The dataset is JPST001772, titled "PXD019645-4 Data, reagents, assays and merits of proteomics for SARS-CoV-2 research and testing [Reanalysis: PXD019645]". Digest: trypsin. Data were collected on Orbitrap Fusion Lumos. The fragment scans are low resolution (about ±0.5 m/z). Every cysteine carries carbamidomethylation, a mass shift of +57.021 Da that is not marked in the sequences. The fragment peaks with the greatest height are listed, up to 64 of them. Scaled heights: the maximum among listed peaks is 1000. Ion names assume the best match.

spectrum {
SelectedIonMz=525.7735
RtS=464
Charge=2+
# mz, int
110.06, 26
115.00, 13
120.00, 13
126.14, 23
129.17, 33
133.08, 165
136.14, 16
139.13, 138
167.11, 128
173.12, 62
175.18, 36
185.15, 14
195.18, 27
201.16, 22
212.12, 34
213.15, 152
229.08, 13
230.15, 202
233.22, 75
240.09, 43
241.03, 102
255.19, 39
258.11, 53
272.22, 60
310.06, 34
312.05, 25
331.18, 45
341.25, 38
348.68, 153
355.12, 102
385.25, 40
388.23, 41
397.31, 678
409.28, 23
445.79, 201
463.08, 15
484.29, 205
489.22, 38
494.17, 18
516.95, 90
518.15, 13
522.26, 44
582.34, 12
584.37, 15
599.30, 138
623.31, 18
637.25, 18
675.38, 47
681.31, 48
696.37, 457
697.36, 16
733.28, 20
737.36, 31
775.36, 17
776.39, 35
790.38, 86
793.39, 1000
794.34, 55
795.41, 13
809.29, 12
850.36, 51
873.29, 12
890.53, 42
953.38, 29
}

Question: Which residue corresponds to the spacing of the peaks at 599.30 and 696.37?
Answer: The residue matching the gap of 97.07 is proline (P), residue mass 97.05.

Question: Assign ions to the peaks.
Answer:
  175.18 y1 +R
  272.22 y2 +P
  385.25 y3 +L
  484.29 y4 +V
  599.30 y5 +D
  696.37 y6 +P
  348.68 y6++
  793.39 y7 +P
  397.31 y7++
  890.53 y8 +P
  445.79 y8++
  258.11 b2 +CP
  355.12 b3 +P
  255.19 y2-NH3
  776.39 y7-NH3
  240.09 b2-H2O
  241.03 b2-NH3
  133.08 a1
  230.15 a2
  516.95 prec-H2O++
  697.36 y6 isotope
  794.34 y7 isotope

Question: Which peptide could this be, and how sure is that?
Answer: CPPPDVLPR
Match confidence: 0.99

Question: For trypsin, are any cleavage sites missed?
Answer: There are none.